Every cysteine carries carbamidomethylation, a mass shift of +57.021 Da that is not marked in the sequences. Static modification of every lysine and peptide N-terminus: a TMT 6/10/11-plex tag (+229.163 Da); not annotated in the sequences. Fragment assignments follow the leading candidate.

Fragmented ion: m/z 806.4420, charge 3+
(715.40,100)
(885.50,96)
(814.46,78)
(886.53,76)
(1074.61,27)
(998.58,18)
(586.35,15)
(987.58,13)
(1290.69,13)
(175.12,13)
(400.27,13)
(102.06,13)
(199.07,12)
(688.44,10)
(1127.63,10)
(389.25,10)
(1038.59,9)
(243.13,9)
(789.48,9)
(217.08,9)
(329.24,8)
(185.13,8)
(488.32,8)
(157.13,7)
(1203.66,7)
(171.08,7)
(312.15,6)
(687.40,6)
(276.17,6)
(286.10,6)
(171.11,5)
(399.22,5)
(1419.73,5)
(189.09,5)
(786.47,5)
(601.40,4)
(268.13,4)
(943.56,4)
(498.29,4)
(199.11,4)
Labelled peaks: 102.06 = immonium E | 157.13 = AL-CO internal | 171.08 = ST-H2O internal | 171.11 = VA internal | 175.12 = y1 | 185.13 = AL internal | 189.09 = ST internal | 199.07 = ES-H2O internal | 199.11 = TP internal | 217.08 = ES internal | 243.13 = LE internal | 276.17 = y2 | 329.24 = b1 | 389.25 = y3 | 399.22 = PTSL internal | 400.27 = b2 | 488.32 = y4 | 498.29 = PTSLV internal | 586.35 = b3 | 601.40 = y5 | 687.40 = a4 | 688.44 = y6 | 715.40 = b4 | 786.47 = a5 | 789.48 = y7 | 814.46 = b5 | 885.50 = b6 | 886.53 = y8 | 987.58 = y9 | 998.58 = b7 | 1074.61 = y10 | 1127.63 = b8 | 1203.66 = y11 | 1290.69 = y12 | 1419.73 = y13
Proposed peptide: VAWEVALESESTPTSLVLTR - very strong
Theoretical neutral mass: 2416.3052 Da | Precursor mass error: -0.4 ppm | Matched intensity: 96% | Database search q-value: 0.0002

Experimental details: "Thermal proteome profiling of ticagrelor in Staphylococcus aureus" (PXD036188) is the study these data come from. Sample organism: Staphylococcus aureus. Experimental condition: tmt mix: ticagrelor doses and temperatures (2D thermal proteome profiling). The digestion used trypsin. Run on Q Exactive.